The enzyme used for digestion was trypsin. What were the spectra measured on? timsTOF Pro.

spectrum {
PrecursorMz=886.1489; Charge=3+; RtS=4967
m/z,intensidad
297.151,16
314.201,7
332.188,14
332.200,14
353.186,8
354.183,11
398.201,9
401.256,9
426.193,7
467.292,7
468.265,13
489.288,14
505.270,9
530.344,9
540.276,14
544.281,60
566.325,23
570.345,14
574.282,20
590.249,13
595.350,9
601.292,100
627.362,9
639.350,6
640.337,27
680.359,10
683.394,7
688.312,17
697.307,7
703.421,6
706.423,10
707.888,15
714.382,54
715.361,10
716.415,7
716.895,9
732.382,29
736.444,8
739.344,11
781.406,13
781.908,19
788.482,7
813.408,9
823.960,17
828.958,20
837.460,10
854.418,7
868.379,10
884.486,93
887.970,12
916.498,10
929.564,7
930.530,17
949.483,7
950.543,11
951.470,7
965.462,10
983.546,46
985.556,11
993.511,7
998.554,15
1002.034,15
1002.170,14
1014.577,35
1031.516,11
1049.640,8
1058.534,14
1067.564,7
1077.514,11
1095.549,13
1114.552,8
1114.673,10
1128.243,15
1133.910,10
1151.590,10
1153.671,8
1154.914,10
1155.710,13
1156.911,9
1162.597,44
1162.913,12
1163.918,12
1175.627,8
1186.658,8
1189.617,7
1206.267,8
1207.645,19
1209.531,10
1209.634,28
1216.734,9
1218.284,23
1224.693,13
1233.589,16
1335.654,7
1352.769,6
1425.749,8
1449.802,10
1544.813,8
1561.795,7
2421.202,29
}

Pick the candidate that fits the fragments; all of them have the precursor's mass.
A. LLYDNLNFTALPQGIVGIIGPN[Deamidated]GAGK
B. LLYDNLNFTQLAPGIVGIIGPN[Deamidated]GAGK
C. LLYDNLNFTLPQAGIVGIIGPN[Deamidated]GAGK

Chosen: C (LLYDNLNFTLPQAGIVGIIGPN[Deamidated]GAGK). How many b and y ions does each candidate match? 10 for A, 10 for B and 14 for C.

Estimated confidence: good, 95%
Explained peaks: 601.292 = y7, 884.486 = y10, 544.281 = y6, 714.382 = y8, 983.546 = y11, 732.382 = b6, 1207.645 = b10, 823.960 = y18-NH3++, 332.188 = y4, 1224.693 = y14, 1077.514 = b9-NH3, 715.361 = b6-NH3, 1449.802 = y16, 505.270 = b4, 716.895 = y16-NH3++, 1153.671 = y13, 1189.617 = b10-H2O, 993.511 = b8, 1352.769 = y15